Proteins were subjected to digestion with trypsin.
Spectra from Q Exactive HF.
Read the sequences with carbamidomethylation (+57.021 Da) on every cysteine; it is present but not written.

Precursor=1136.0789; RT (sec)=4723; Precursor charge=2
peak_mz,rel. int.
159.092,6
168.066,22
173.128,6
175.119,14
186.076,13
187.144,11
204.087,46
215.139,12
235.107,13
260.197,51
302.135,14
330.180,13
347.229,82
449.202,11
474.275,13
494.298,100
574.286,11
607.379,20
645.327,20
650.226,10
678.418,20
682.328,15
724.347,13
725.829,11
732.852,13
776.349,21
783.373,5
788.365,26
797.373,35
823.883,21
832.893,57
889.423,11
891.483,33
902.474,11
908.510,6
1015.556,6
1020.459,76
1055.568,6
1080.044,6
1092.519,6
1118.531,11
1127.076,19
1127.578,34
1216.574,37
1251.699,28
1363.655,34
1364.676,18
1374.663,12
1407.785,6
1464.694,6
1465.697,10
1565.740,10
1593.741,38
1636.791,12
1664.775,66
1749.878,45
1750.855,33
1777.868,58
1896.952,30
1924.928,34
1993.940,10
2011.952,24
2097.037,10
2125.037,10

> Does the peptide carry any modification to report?
The answer is no.

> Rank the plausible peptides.
ITCDCITRPVFTEAIFSLK - almost certain, 99%

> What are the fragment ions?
[(260.197, "y2"), (347.229, "y3"), (494.298, "y4"), (607.379, "y5"), (678.418, "y6"), (908.510, "y8"), (1055.568, "y9"), (1251.699, "y11"), (1407.785, "y12"), (891.483, "y15(2+)"), (215.139, "b2"), (650.226, "b5"), (1020.459, "b8"), (1216.574, "b10"), (1363.655, "b11"), (682.328, "b11(2+)"), (1464.694, "b12"), (732.852, "b12(2+)"), (1593.741, "b13"), (797.373, "b13(2+)"), (1664.775, "b14"), (832.893, "b14(2+)"), (1777.868, "b15"), (1924.928, "b16"), (2011.952, "b17"), (2125.037, "b18"), (788.365, "b13-H2O(2+)"), (823.883, "b14-H2O(2+)"), (1993.940, "b17-H2O"), (187.144, "a2"), (1565.740, "a13"), (1636.791, "a14"), (2097.037, "a18"), (1127.076, "parent-H2O(2+)"), (235.107, "internal-FS"), (302.135, "internal-TEA"), (449.202, "internal-FTEA"), (574.286, "internal-PVFTE"), (645.327, "internal-PVFTEA"), (1127.578, "parent-H2O(2+) iso1"), (1465.697, "b12 iso1")]

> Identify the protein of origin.
Uncharacterized protein (DPMN_105037, A0A9D4HGB3), residues 820 to 838.

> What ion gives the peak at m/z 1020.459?
You are looking at b8 at m/z 1020.459, which corresponds to the first 8 residues (ITCDCITR), charge 1+.

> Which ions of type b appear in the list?
b2, b5, b8, b10, b11, b12, b13, b14, b15, b16, b17 and b18.

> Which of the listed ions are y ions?
y2, y3, y4, y5, y6, y8, y9, y11, y12 and y15.